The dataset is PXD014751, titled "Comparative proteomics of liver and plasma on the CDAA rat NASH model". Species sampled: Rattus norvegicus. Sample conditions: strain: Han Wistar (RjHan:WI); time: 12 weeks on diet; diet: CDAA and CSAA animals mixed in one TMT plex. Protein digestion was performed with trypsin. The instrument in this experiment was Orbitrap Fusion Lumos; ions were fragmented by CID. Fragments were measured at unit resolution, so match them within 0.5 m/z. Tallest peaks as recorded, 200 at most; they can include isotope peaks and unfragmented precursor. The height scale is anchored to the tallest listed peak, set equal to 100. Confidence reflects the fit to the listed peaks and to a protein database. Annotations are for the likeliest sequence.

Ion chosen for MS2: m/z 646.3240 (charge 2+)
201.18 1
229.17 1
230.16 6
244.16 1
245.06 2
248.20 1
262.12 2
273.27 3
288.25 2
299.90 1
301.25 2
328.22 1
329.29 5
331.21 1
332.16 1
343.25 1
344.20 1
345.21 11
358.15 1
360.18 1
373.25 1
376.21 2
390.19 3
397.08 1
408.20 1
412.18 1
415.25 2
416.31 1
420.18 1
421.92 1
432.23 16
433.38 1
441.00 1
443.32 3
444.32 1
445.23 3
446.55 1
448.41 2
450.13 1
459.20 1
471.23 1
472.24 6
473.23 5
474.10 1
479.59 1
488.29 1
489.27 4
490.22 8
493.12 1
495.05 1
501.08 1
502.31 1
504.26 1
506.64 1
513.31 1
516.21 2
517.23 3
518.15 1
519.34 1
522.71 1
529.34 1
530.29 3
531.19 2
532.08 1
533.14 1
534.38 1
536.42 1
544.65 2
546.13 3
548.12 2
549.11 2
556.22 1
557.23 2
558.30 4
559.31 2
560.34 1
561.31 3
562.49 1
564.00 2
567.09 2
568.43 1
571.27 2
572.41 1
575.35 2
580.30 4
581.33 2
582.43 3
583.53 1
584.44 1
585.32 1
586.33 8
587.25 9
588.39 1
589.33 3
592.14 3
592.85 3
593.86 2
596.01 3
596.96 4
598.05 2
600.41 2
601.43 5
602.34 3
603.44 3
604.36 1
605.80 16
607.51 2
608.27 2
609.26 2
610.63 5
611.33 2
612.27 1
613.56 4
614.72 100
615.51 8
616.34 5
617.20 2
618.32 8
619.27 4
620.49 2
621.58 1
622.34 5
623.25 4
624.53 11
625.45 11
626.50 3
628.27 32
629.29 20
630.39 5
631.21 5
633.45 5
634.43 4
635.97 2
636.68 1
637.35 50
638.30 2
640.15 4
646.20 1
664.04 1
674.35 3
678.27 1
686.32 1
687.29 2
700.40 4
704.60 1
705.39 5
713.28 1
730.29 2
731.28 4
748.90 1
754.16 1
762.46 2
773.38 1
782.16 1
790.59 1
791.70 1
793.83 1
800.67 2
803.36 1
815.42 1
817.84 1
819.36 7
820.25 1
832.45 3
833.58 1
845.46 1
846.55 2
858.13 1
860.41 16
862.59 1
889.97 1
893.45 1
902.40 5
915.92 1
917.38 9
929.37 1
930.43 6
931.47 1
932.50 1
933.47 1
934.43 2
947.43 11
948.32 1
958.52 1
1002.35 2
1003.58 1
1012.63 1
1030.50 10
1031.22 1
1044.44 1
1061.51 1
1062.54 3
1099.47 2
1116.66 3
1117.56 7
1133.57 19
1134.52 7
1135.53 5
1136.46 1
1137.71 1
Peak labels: 262.12 (y(2) +SR); 432.23 (y(4) +GL); 561.31 (y(5) +E); 618.32 (y(6) +G); 705.39 (y(7) +S); 819.36 (y(9) +GG); 947.43 (y(10) +Q); 345.21 (b(1) +[TMT6plex]-D); 530.29 (b(3) +QG); 587.25 (b(4) +G); 674.35 (b(5) +S); 731.28 (b(6) +G); 860.41 (b(7) +E); 917.38 (b(8) +G); 1030.50 (b(9) +L); 1117.56 (b(10) +S); 930.43 (y(10)-17); 445.23 (a(2)); 637.35 (parent-18(2+)); 433.38 (y(4) M+1); 562.49 (y(5) M+1); 588.39 (b(4) M+1); 619.27 (y(6) M+1); 820.25 (y(9) M+1); 931.47 (y(10)-17 M+1); 948.32 (y(10) M+1)
ID: [TMT6plex]-DQGGSGEGLSR
P(correct): 99%
Lower-ranked matches: n/a
PTMs: a TMT 6/10/11-plex tag on the N-terminus; Formula: C48[13C]4H87N16[15N]O21; Precursor error: -2.5 ppm; Bond coverage: 10 of 10; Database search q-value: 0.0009; From protein: Microtubule-associated protein 2 (Map2, P15146); Species: Rattus norvegicus; Residues the ladder does not order: none